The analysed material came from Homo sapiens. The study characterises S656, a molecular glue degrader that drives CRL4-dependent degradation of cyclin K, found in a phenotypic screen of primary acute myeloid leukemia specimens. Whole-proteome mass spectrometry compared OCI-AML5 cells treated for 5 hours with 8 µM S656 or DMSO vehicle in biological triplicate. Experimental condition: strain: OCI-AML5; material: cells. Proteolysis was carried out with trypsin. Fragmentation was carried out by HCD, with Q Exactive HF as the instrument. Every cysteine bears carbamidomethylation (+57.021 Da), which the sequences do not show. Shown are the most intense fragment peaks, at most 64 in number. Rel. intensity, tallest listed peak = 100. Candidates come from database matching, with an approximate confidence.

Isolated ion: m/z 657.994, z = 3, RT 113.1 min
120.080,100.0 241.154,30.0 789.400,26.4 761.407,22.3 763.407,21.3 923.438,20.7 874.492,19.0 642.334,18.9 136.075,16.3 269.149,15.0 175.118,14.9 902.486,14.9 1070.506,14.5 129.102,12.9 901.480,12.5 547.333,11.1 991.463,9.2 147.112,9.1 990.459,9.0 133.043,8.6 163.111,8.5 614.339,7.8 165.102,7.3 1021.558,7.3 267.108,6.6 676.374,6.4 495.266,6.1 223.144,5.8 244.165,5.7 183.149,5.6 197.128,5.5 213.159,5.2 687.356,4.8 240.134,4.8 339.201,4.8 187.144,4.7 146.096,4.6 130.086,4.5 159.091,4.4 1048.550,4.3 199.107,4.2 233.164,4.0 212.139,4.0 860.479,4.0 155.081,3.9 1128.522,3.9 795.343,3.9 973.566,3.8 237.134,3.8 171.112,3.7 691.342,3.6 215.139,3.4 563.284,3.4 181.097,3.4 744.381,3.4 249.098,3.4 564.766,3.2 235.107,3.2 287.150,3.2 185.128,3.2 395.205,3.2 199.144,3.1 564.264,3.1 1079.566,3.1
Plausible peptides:
#1 KEVAM[Oxidation]DDHKLSLDELGR (60%)
#2 another sequence or form (40%)
Neutral mass: 1970.960 Da
Peak identities:
- 175.118: y1
- 240.134: b2-H2O
- 339.201: b3-H2O
- 395.205: y7^2+
- 789.400: y7
- 902.486: y8
- 1070.506: b9
Likely also present: RPPSGFFLFCSEFRPK (3+, m/z 658.00): y1 147.112, y2 244.165, b5 495.266, y4 547.333, b6 642.334, y5 676.374, y6 763.407, y7 923.438